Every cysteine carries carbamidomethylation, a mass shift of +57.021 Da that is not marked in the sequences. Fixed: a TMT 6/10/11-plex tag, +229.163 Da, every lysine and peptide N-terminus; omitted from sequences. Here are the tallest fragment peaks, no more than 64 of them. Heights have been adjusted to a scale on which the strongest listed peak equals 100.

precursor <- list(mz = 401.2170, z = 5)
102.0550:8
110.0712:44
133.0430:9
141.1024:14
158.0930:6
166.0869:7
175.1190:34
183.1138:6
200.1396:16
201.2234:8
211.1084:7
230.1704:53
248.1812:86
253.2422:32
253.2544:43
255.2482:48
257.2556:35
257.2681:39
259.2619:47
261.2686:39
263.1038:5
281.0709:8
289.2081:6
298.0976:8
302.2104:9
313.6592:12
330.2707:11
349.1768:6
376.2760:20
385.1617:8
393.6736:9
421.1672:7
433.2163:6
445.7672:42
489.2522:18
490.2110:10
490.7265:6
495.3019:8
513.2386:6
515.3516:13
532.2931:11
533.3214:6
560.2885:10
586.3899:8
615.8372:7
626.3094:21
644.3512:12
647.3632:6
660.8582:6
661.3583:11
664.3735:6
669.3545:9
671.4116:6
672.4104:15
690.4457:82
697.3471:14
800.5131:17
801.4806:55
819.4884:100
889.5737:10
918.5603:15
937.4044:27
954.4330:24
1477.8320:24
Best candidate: NICHGSDAVESAKR
Certainty: very likely
PTMs: only the fixed ones
Formula: C77[13C]8H142N24[15N]2O27S
Error: +0.9 ppm
Intensity explained: 35%
Bond coverage: 6 of 13
From protein: Nucleoside diphosphate kinase (MGAL_10B040864, A0A8B6EKU7)
Species: Mytilus galloprovincialis
Measured neutral mass: 2001.049 Da
Residues the ladder does not order: N1-D7, A12-K13
Peak labels:
175.1190: y1
302.2104: y3++
690.4457: y4
819.4884: y5
918.5603: y6
495.3019: y7++
158.0930: y1-NH3
515.3516: y2-NH3
586.3899: y3-NH3
801.4806: y5-H2O
615.8372: y10-H2O++
102.0550: immonium E
110.0712: immonium H
133.0430: immonium C(cam)
230.1704: intact tag

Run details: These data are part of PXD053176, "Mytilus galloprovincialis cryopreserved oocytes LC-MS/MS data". The biological source of the sample is Mytilus galloprovincialis. Conditions of this sample: material: oocytes; multiplexed conditions: seawater control, DMSO 1.5 M, ethylene glycol 1.5 M, each cryoprotectant with flash freezing or monitored slow freezing; fraction: 4. Peptides were produced with trypsin as the protease. MS used: LTQ Orbitrap Elite.